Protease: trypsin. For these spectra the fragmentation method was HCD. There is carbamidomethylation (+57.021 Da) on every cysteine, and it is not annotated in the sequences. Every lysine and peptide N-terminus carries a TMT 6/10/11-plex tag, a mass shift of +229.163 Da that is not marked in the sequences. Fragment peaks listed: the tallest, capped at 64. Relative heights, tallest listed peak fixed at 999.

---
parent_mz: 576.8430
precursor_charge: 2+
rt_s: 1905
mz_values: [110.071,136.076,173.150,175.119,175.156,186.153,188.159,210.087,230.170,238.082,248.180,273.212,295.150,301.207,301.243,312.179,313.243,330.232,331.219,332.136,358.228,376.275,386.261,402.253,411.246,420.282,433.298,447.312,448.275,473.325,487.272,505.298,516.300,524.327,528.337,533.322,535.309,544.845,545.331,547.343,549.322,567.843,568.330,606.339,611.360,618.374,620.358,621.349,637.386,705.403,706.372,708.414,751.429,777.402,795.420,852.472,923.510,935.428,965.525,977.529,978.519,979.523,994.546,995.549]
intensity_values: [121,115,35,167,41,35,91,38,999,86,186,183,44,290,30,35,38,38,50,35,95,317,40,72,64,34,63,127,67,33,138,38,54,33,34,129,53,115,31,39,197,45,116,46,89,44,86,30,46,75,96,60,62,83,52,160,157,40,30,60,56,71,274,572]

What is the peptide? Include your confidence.
AFSANGK
Posterior probability: 99%

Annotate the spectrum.
m/z 230.170: cleaved tag
m/z 273.212: a1
m/z 301.207: b1
m/z 376.275: y1
m/z 420.282: a2
m/z 433.298: y2
m/z 448.275: b2
m/z 535.309: b3
m/z 547.343: y3
m/z 567.843: p-H2O^2
m/z 568.330: p-NH3^2
m/z 606.339: b4
m/z 618.374: y4
m/z 705.403: y5
m/z 777.402: b6
m/z 852.472: y6

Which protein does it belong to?
E3 ubiquitin-protein ligase HERC2 (HERC2, O95714, Homo sapiens), residues 2671 to 2677 (not unique: other genes encoding it, 2).

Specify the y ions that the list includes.
y1, y2, y3, y4, y5 and y6.